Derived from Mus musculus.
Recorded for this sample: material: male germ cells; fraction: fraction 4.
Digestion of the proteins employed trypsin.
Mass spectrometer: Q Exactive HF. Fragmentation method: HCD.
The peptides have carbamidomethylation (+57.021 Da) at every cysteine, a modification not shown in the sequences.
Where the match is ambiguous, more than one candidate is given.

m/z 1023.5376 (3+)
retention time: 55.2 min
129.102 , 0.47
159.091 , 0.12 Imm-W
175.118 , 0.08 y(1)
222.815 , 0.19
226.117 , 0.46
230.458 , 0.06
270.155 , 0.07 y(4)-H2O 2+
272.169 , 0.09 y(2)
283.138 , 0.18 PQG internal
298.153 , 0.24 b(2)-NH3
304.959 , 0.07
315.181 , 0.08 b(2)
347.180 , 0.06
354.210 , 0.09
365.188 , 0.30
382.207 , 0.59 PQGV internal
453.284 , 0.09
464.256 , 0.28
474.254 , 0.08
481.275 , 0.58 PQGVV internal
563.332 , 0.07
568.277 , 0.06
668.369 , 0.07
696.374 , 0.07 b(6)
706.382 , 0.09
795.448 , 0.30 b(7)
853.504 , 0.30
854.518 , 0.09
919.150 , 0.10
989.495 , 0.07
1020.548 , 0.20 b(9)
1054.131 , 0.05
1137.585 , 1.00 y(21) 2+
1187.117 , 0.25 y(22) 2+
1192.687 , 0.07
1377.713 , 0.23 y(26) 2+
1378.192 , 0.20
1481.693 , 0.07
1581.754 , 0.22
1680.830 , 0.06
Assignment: KWPQGVVPQPPPSTPATTEITTTPERPR
Match confidence: 60%
Precursor neutral mass: 3067.591 Da